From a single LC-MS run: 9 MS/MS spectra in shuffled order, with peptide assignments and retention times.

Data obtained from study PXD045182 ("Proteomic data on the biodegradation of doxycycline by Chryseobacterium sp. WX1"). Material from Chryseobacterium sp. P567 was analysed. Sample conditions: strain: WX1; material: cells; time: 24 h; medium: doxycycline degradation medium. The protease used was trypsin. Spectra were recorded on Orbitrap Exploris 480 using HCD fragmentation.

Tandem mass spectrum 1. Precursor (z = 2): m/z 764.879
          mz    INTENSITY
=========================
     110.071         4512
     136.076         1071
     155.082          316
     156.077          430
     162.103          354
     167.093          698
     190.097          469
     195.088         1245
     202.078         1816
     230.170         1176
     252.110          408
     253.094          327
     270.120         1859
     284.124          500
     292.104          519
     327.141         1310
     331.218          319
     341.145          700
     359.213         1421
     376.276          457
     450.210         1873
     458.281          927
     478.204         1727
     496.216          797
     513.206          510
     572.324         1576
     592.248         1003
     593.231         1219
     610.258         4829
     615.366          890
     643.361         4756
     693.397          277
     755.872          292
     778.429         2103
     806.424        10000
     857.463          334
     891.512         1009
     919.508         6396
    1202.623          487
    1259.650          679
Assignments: 806.424 b5+, 919.508 b6+, 610.258 y6+, 643.361 b4+, 110.071 Imm-H, 778.429 a5+, 270.120 y2+, 478.204 int(PGEGH), 572.324 b3+, 359.213 b1+, 327.141 y3+, 195.088 int(GH), 593.231 y6-NH3+, 230.170 intact tag, 136.076 Imm-Y, 891.512 a6+, 592.248 y6-H2O+, 458.281 b2+, 615.366 a4+, 341.145 int(PGEG), 167.093 int(GH-CO), 1259.650 b10+, 513.206 y5+, 284.124 int(PGE), 1202.623 b9+, 252.110 y2-H2O+, 253.094 y2-NH3+, 331.218 a1+, 155.082 int(PG), 755.872 precursor-H2O++
Peptide: (+229.16)-EVNAYIPGEGHN (probable)
Recorded at 25.2 min

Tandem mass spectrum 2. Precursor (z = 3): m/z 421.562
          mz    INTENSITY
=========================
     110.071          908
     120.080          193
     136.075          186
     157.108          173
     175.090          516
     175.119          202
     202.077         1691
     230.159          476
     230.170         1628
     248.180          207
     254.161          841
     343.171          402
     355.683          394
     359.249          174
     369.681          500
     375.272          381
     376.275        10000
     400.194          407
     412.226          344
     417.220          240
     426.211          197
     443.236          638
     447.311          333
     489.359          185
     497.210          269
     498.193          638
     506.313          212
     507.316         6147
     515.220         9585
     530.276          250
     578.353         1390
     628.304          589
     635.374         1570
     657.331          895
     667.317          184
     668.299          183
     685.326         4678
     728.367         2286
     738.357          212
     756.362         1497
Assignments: 376.275 y1+, 515.220 b5+, 507.316 y2+, 685.326 b7+, 728.367 a8+, 230.170 intact tag, 635.374 y4+, 756.362 b8+, 578.353 y3+, 657.331 a7+, 254.161 y2++, 498.193 b5-NH3+, 628.304 b6+, 369.681 b8-H2O++, 400.194 b4+, 343.171 b3+, 497.210 b5-H2O+, 738.357 b8-H2O+, 667.317 b7-H2O+, 668.299 b7-NH3+, 359.249 y1-NH3+
Peptide: RGEGDLGAMK(+229.16) (secure)
Recorded at 15.9 min

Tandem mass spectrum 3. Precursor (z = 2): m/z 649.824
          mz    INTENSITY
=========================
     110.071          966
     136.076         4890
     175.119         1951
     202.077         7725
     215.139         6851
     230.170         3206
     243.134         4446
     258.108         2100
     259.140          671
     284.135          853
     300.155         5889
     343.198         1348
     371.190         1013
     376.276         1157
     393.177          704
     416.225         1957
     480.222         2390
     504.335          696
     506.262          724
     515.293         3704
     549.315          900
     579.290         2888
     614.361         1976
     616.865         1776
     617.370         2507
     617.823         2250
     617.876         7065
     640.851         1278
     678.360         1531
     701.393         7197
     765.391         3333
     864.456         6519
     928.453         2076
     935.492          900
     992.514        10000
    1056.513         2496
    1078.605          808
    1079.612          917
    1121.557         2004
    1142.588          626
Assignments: 992.514 y10-CH4SO+, 701.393 y7-CH4SO+, 215.139 a2+, 864.456 y8-CH4SO+, 300.155 b3+, 136.076 Imm-Y, 243.134 b2+, 515.293 y5-CH4SO+, 765.391 y7+, 579.290 y5+, 1056.513 y10+, 480.222 y4+, 617.823 precursor-CH4SO++, 258.108 int(EGA), 928.453 y8+, 1121.557 y11-CH4SO+, 614.361 y6-CH4SO+, 416.225 y4-CH4SO+, 175.119 y1+, 678.360 y6+, 343.198 a4+, 371.190 b4+, 935.492 y9-CH4SO+, 259.140 y2-NH3+
Peptide: IEGAYSVVGM(+15.99)TR (secure)
Recorded at 18.8 min

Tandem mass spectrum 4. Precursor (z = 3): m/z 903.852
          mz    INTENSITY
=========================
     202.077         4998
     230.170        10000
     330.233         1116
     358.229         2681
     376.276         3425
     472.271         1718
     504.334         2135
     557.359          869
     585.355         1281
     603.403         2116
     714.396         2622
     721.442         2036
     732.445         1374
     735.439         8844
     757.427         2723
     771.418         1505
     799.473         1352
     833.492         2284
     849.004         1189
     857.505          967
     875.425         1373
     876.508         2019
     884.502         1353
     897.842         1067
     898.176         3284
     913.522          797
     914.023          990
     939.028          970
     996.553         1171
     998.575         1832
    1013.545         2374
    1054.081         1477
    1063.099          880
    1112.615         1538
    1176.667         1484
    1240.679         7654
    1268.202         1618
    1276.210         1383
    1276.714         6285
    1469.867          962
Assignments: 230.170 intact tag, 735.439 b9++, 1240.679 y8+, 376.276 y1+, 898.176 precursor-NH3+++, 358.229 b1+, 714.396 b4+, 1013.545 b7+, 833.492 y5+, 504.334 y2+, 603.403 y3+, 998.575 y13++, 472.271 b2+, 1112.615 b8+, 771.418 b5+, 1176.667 y16++, 1054.081 b14++, 732.445 y4+, 884.502 b6+, 799.473 y9++, 585.355 b3+, 849.004 y10++, 996.553 y6+, 330.233 a1+, 897.842 precursor-H2O+++, 914.023 y11++ 13C, 939.028 b12++, 857.505 b11++, 1469.867 b9+, 1063.099 y14++, 557.359 a3+, 913.522 y11++
Peptide: (+229.16)-QNLEGIEVK(+229.16)PFYTEVQK(+229.16) (secure)
Recorded at 36.3 min

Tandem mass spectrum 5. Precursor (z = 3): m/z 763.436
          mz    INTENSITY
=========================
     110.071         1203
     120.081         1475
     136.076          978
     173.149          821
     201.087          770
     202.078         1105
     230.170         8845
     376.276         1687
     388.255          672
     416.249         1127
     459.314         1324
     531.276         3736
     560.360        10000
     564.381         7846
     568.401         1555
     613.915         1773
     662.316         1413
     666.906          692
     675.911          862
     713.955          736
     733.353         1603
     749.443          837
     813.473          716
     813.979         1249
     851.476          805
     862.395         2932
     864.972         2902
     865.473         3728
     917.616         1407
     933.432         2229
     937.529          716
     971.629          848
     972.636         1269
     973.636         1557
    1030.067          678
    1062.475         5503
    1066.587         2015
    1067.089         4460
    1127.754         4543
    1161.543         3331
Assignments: 560.360 y3+, 230.170 intact tag, 564.381 y6++, 1062.475 b7+, 1127.754 y6+, 531.276 b2+, 865.473 b11++ 13C, 1161.543 b8+, 862.395 b5+, 864.972 b11++, 933.432 b6+, 613.915 y7++, 376.276 y1+, 733.353 b4+, 568.401 int(PLK(+229.16)), 662.316 b3+, 917.616 y4+, 459.314 y4++, 416.249 b1+, 201.087 int(AQ(+0.98)), 713.955 y9++, 388.255 a1+
Peptide: (+229.16)-WDMAQ(+0.98)AEVPLK(+229.16)PSK(+229.16) (secure)
Recorded at 36.2 min

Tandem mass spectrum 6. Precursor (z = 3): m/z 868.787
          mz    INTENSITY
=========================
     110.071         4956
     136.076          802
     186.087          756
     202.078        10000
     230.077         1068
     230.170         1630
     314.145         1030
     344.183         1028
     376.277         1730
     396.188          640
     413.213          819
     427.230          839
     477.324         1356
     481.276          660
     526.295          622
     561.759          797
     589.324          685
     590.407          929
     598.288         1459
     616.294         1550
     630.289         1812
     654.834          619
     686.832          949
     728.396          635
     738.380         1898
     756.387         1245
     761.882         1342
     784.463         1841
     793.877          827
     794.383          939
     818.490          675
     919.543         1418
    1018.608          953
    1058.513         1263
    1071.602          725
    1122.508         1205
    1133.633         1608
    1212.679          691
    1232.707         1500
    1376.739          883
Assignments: 110.071 Imm-H, 630.289 b9++, 376.277 y1+, 230.170 intact tag, 1133.633 y8+, 1232.707 y9+, 919.543 y6+, 477.324 y2+, 1058.513 b8-CH4SO+, 1122.508 b8+, 1018.608 y7+, 686.832 b10++, 794.383 b12++ 13C, 590.407 y3+, 793.877 b12++, 589.324 b3+, 818.490 y5+
Peptide: (+229.16)-DMLM(+15.99)GSNQHLVDVTNNLTK(+229.16) (probable)
Recorded at 32.7 min

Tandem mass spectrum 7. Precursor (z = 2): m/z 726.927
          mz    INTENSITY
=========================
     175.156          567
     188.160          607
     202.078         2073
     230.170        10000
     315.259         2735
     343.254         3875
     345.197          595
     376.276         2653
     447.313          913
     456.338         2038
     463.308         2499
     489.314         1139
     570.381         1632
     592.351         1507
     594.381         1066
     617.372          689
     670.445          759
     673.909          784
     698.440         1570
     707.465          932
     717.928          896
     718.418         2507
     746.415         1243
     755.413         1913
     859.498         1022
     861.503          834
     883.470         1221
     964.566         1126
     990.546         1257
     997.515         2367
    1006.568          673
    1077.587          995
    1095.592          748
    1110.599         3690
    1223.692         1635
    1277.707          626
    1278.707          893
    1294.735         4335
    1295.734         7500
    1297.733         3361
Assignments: 230.170 intact tag, 343.254 b1+, 1110.599 y7+, 315.259 a1+, 376.276 y1+, 718.418 precursor-NH3++, 463.308 y2+, 997.515 y6+, 456.338 b2+, 755.413 y4+, 570.381 b3+, 698.440 b4+, 592.351 y3+, 990.546 b6+, 883.470 y5+, 1077.587 b7+, 717.928 precursor-H2O++, 861.503 b5+, 670.445 a4+
Peptide: (+229.16)-ILNQYESK(+229.16) (secure)
Recorded at 28.3 min

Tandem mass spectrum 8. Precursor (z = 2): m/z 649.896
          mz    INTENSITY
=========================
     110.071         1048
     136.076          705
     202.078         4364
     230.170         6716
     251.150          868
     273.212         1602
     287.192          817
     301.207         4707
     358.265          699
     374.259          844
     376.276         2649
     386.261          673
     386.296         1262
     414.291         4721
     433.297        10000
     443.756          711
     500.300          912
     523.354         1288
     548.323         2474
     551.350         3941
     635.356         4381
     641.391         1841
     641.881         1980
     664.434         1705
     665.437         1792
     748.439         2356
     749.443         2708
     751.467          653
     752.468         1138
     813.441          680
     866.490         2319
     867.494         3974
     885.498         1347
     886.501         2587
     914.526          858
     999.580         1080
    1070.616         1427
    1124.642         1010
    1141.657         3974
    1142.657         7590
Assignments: 433.297 y2+, 230.170 intact tag, 414.291 b2+, 301.207 b1+, 867.494 y6-H2O+, 551.350 b3+, 376.276 y1+, 548.323 y3+, 748.439 y5+, 866.490 b6+, 273.212 a1+, 885.498 y6+, 523.354 a3+, 386.296 a2+, 110.071 Imm-H, 251.150 int(IH), 358.265 y1-H2O+, 751.467 b5+
Peptide: (+229.16)-AIHVTDGK(+229.16) (secure)
Recorded at 21.6 min

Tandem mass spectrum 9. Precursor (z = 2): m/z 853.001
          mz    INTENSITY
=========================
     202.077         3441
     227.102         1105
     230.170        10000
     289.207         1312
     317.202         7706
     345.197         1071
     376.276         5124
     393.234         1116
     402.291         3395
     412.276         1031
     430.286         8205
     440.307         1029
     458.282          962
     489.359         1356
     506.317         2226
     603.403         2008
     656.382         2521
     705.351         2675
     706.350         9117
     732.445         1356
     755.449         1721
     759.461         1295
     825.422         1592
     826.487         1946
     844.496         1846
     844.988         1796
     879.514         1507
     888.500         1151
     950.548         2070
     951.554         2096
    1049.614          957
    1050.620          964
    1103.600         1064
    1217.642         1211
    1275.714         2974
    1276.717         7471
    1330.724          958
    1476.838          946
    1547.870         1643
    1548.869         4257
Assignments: 230.170 intact tag, 430.286 b2+, 317.202 b1+, 376.276 y1+, 402.291 a2+, 1275.714 y9+, 656.382 b4+, 951.554 y6+ 13C, 950.548 y6+, 603.403 y3+, 826.487 b6+, 755.449 b5+, 879.514 y5+, 489.359 y2+, 732.445 y4+, 289.207 a1+, 227.102 int(PE), 412.276 b2-H2O+, 1050.620 y7+ 13C, 1049.614 y7+
Peptide: (+229.16)-SLPEVAFENIK(+229.16) (secure)
Recorded at 38.3 min